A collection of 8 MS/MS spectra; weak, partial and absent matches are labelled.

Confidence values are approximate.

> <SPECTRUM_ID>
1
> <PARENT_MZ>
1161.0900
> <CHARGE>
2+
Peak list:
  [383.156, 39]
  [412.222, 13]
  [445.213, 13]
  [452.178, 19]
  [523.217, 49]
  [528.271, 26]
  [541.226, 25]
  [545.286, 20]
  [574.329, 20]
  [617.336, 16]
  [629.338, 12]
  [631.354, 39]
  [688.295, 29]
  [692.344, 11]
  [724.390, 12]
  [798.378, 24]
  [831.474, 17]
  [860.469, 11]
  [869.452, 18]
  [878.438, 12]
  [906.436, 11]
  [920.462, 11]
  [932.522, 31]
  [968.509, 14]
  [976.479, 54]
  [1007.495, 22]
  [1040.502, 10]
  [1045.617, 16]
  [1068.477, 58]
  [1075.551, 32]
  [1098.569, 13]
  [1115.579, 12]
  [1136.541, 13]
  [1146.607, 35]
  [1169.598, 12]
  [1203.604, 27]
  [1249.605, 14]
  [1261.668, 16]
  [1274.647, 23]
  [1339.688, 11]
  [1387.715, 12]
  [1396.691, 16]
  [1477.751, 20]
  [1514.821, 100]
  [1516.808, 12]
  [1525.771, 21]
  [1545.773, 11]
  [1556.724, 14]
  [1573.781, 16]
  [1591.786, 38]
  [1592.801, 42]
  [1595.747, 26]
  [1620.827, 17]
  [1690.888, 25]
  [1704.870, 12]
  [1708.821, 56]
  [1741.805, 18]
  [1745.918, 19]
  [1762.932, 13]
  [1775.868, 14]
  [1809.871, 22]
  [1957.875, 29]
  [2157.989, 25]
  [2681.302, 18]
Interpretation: GVEFIAINTDAQALLMSDADVK
Conf.: 60%
Other contenders: other, 40%
Observed mass: 2320.165 Da
Fragment annotation: b6 = 617.34, y8 = 878.44, y12 = 1261.67, y14 = 1477.75, y15-H2O = 1573.78, y15 = 1591.79, y15 isotope = 1592.80, y16 = 1704.87

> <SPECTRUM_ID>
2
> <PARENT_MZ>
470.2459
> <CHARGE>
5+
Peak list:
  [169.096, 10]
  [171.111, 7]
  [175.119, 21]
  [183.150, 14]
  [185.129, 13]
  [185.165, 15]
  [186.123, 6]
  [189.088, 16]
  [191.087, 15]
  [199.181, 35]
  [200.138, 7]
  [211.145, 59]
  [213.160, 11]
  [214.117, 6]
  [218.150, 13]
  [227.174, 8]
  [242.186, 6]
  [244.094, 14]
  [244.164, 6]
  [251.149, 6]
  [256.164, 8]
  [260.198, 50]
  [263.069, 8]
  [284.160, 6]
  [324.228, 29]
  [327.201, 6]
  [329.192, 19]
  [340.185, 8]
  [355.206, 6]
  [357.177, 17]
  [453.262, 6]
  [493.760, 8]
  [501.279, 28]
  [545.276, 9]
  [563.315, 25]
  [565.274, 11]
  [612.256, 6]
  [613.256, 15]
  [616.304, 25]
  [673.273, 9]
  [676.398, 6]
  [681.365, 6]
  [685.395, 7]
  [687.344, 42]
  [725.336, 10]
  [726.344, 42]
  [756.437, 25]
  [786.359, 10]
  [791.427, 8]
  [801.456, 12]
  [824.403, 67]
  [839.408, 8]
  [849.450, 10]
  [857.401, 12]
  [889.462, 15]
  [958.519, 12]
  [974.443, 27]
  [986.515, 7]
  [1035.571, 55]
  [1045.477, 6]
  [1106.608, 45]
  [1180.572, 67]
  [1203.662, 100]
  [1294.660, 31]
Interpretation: TSLDKDAQDAVPAGAGRPEIHAK
Conf.: 90%
Chemical formula: C99H163N31O35 | Calculated monoisotopic mass: 2346.1928 Da | Mass error: +0.1 ppm | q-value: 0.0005 | From protein: Protein translocase subunit SecA (secA, A0ABY3Z7G9) | Organism: Streptomyces rimosus | Observed mass: 2346.193 Da
Fragment annotation: b2 = 189.09, y2-H2O = 200.14, y2 = 218.15, b3-H2O = 284.16, internal-PEI = 340.19, y3 = 355.21, b7-H2O++ = 357.18, b9 = 974.44, y10 = 1035.57, b10 = 1045.48, y11 = 1106.61, y12 = 1203.66

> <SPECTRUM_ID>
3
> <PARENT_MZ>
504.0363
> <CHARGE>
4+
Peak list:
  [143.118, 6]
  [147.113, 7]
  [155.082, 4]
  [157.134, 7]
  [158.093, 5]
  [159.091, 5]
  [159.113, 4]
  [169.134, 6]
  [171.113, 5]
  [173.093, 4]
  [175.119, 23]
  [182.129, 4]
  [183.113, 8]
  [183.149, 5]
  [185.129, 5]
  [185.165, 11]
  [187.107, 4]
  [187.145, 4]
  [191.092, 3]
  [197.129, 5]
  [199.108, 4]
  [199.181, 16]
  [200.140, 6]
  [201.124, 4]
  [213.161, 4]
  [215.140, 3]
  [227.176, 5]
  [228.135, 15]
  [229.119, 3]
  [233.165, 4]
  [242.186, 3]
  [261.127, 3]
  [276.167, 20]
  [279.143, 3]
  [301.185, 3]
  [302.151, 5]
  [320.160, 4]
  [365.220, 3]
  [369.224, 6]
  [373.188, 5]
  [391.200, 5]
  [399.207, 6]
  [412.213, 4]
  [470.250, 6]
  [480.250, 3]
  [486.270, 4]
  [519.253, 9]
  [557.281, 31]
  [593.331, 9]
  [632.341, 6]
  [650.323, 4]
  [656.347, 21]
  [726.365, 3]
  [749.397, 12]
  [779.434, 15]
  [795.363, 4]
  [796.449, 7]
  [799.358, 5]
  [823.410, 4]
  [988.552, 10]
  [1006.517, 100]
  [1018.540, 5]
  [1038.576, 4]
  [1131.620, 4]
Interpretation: LLAELAAHGVPTALVSASHR
Conf.: 90%
Chemical formula: C89H149N27O26 | Calculated monoisotopic mass: 2012.1167 Da | Mass error: -0.3 ppm | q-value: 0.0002 | From protein: 2-deoxyglucose-6-phosphate phosphatase (yniC, A0ABY3ZAF6) | Organism: Streptomyces rimosus | Observed mass: 2012.116 Da
Fragment annotation: y1-NH3 = 158.09, y1 = 175.12, a2 = 199.18, b2 = 227.18, y5++ = 279.14, y6-NH3++ = 320.16, y3 = 399.21, y4 = 470.25, y5 = 557.28, y6 = 656.35, y10 = 1038.58

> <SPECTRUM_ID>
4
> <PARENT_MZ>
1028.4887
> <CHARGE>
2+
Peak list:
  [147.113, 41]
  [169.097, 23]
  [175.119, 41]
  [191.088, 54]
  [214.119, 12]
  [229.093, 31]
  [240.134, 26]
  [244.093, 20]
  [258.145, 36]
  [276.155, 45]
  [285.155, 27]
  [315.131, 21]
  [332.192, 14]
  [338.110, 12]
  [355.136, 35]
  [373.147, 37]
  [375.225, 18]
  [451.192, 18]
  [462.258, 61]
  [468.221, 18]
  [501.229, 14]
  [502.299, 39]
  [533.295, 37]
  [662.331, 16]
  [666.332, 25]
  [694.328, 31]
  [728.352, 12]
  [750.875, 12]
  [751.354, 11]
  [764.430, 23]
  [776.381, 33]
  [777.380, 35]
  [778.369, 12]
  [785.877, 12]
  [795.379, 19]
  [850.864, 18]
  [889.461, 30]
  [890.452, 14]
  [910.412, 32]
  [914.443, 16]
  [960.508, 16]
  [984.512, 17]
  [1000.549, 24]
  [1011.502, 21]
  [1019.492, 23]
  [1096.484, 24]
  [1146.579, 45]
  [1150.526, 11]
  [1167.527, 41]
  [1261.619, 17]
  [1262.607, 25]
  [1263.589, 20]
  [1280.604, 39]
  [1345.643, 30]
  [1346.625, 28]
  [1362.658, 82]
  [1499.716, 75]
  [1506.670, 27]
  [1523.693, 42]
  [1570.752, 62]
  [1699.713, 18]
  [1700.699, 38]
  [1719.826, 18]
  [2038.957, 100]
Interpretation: NNGSIAHTDWALNEASVEK
Conf.: 99%
Chemical formula: C87H134N26O32 | Calculated monoisotopic mass: 2054.9657 Da | Mass error: -1.4 ppm | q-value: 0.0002 | From protein: NAD kinase (ppnK, A0ABY3Z961) | Organism: Streptomyces rimosus | Observed mass: 2054.963 Da
Fragment annotation: y1 = 147.11, b2 = 229.09, internal-NE = 244.09, y2-H2O = 258.15, y2 = 276.16, internal-NEA = 315.13, b4-H2O = 355.14, b4 = 373.15, y3 = 375.23, y4 = 462.26, b5-H2O = 468.22, y5 = 533.30, y6 = 662.33, a7 = 666.33, b7 = 694.33, y7 = 776.38, y14++ = 785.88, b8 = 795.38, y8 = 889.46, b9 = 910.41, y17++ = 914.44, y9 = 960.51, p-H2O++ = 1019.49, b10 = 1096.48, y10 = 1146.58, b11 = 1167.53, y11 = 1261.62, b12-H2O = 1262.61, b12-NH3 = 1263.59, b12 = 1280.60, y12-NH3 = 1345.64, y12 = 1362.66, y13 = 1499.72, b14-NH3 = 1506.67, b14 = 1523.69, y14 = 1570.75

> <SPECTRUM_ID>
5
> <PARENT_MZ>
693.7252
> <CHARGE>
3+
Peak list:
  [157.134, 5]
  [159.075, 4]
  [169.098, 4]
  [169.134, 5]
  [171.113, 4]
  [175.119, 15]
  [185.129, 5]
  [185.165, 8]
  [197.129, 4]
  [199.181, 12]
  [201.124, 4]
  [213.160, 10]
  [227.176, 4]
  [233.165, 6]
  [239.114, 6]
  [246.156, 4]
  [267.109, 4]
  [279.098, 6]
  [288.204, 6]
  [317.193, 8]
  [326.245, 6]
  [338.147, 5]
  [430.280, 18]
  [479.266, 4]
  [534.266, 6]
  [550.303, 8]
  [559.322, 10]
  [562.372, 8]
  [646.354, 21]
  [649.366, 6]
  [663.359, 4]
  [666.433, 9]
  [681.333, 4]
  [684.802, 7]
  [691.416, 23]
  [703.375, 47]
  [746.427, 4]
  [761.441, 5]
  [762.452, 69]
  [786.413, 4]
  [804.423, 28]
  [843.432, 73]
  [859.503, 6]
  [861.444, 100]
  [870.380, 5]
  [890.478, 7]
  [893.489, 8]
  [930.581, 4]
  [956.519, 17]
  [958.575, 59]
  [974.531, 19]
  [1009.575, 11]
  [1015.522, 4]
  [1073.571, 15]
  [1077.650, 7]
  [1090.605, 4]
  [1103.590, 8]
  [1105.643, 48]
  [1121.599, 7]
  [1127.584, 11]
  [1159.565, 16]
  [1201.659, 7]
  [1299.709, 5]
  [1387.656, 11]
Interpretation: LVIVHEAPVFLGTGSEIAAR
Conf.: 99%
Chemical formula: C95H155N25O27 | Calculated monoisotopic mass: 2078.1524 Da | Mass error: +0.6 ppm | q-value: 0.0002 | From protein: 3-methyl-2-oxobutanoate dehydrogenase subunit beta (bkdB3, A0ABY3Z2G3) | Organism: Streptomyces rimosus | Observed mass: 2078.154 Da
Fragment annotation: internal-IA-CO = 157.13, internal-GT = 159.08, internal-AP = 169.10, internal-PV-CO = 169.13, internal-LG = 171.11, y1 = 175.12, internal-IA = 185.13, a2 = 185.17, internal-PV = 197.13, b2 = 213.16, internal-HE-CO = 239.11, y2 = 246.16, internal-HE = 267.11, y3 = 317.19, b3 = 326.25, internal-HEA = 338.15, y4 = 430.28, internal-IVHE = 479.27, y5 = 559.32, b5 = 562.37, y6 = 646.35, b6 = 691.42, y7 = 703.38, b7 = 762.45, y8-H2O = 786.41, y8 = 804.42, y9-H2O = 843.43, b8 = 859.50, y9 = 861.44, a9 = 930.58, y10-H2O = 956.52, b9 = 958.58, y10 = 974.53, a10 = 1077.65, y11-H2O = 1103.59, b10 = 1105.64, y11 = 1121.60, y13-H2O = 1299.71

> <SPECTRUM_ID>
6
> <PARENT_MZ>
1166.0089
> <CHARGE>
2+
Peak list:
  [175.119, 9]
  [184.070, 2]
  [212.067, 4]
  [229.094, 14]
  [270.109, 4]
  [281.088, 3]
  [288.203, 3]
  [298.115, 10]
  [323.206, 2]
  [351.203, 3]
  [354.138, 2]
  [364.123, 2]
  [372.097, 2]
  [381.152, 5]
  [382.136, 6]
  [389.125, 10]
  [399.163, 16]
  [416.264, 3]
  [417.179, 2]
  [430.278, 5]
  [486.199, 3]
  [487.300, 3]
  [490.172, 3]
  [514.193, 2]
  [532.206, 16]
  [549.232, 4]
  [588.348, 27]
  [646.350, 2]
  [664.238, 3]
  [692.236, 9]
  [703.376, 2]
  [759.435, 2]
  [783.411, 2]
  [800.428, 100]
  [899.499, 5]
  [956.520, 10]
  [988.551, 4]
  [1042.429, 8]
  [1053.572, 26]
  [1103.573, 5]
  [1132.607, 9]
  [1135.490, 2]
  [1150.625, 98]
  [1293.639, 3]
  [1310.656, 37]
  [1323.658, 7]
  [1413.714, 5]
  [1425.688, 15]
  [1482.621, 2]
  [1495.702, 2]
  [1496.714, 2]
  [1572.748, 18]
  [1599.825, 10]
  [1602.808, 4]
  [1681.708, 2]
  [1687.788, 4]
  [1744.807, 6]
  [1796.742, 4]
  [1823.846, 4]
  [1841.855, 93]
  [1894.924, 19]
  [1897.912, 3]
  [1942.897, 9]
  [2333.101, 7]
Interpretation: NNC(cam)TPGDFDC(cam)PPGVPDTAQIR
Conf.: 99%
Chemical formula: C96H147N29O35S2 | Calculated monoisotopic mass: 2330.0056 Da | Mass error: -1.0 ppm | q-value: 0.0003 | From protein: Secreted protein (SRIMR7_30095, A0ABY3Z7W2) | Organism: Streptomyces rimosus | Observed mass: 2330.003 Da
Fragment annotation: y1 = 175.12, b2-NH3 = 212.07, b2 = 229.09, internal-PGD = 270.11, y2 = 288.20, internal-PPGV = 351.20, b3-NH3 = 372.10, b3 = 389.13, y3 = 416.26, internal-PGDF = 417.18, y4 = 487.30, b4 = 490.17, internal-PGDFD = 532.21, y5 = 588.35, internal-PGDFDC(cam) = 692.24, y6 = 703.38, y7 = 800.43, y8 = 899.50, y9 = 956.52, y10 = 1053.57, y11-H2O = 1132.61, y11 = 1150.63, y12-NH3 = 1293.64, y12 = 1310.66, y13 = 1425.69, y14 = 1572.75, y15 = 1687.79, y16 = 1744.81, y17-H2O = 1823.85, y17 = 1841.86, y18 = 1942.90

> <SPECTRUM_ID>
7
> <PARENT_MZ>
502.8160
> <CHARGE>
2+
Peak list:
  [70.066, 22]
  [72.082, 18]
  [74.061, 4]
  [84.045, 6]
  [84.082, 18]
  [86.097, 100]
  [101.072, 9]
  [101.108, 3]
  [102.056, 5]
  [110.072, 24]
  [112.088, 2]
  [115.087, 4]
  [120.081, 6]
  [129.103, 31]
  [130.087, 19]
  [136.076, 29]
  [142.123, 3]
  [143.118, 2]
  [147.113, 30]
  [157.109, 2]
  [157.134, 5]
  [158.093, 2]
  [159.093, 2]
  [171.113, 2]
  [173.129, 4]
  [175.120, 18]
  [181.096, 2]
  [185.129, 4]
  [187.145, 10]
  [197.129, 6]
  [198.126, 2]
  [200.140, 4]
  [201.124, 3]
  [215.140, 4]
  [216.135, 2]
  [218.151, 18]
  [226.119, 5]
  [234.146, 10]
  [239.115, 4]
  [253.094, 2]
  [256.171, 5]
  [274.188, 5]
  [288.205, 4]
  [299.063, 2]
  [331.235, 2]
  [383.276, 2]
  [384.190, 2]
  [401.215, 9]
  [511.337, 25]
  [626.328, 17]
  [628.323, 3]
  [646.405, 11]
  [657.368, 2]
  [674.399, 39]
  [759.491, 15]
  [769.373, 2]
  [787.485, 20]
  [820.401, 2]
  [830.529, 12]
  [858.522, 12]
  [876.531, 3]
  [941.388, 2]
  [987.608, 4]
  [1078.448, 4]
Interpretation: RLLQYLAK
Conf.: 99%
Chemical formula: C47H81N13O11 | Calculated monoisotopic mass: 1003.6179 Da | Mass error: -0.4 ppm | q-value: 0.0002 | From protein: Small ribosomal subunit protein uS15 (rpsO, A0ABY3YX42) | Organism: Streptomyces rimosus | Observed mass: 1003.617 Da
Fragment annotation: immonium Q-NH3 = 84.05, immonium K-NH3 = 84.08, immonium L/I = 86.10, immonium Q = 101.07, immonium K = 101.11, immonium R-NH3 = 112.09, y1-H2O = 129.10, y1-NH3 = 130.09, immonium Y = 136.08, y1 = 147.11, internal-LA-CO = 157.13, internal-LA = 185.13, y2-H2O = 200.14, y2-NH3 = 201.12, y2 = 218.15, b4++ = 256.17, y3 = 331.24, b3 = 383.28, b4 = 511.34, a5 = 646.41, b5-NH3 = 657.37, b5 = 674.40, a6 = 759.49, b6 = 787.49, a7 = 830.53, b7 = 858.52

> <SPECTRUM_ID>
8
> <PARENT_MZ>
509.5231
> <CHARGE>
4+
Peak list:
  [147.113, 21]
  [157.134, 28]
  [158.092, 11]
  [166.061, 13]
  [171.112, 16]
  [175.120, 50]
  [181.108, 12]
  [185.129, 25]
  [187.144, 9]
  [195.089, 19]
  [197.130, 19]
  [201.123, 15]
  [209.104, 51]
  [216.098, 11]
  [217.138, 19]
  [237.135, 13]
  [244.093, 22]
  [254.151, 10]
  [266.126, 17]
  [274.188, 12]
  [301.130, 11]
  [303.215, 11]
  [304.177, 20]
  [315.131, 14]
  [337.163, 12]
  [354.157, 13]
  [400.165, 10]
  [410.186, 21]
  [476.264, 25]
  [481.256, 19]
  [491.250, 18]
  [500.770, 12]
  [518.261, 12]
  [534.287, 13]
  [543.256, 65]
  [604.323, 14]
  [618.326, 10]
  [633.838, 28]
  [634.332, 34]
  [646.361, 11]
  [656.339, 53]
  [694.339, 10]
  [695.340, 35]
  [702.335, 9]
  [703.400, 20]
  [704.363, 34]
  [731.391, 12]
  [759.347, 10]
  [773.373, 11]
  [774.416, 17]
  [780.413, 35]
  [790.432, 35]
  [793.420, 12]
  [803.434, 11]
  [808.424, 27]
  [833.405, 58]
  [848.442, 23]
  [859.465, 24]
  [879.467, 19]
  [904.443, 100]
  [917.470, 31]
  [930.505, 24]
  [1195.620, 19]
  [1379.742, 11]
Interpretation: QREEIIAAGHAQIEADRK
Conf.: 99%
Chemical formula: C85H143N29O29 | Calculated monoisotopic mass: 2034.0606 Da | Mass error: +1.3 ppm | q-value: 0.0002 | From protein: ATP synthase subunit b (atpF, A0ABY3YYV7) | Organism: Streptomyces rimosus | Observed mass: 2034.063 Da
Fragment annotation: y1 = 147.11, internal-AGH = 266.13, y2 = 303.22, internal-HAQ = 337.16, y9++ = 534.29, b4 = 543.26, y5 = 618.33, y12++ = 633.84, b5 = 656.34, y7 = 859.47, y8 = 930.51, y11 = 1195.62, y13 = 1379.74

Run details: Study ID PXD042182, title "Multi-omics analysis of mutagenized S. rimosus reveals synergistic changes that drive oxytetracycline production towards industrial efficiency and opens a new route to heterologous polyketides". The specimen is from Streptomyces rimosus subsp. rimosus. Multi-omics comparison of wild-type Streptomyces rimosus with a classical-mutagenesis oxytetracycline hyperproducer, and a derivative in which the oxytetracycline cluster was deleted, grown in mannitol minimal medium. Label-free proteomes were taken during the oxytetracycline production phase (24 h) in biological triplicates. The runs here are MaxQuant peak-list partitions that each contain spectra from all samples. Peptides were generated by digestion with trypsin. Which instrument? Q Exactive HF. The peak lists were processed by MaxQuant, which moves fragments of known charge to their 1+ m/z.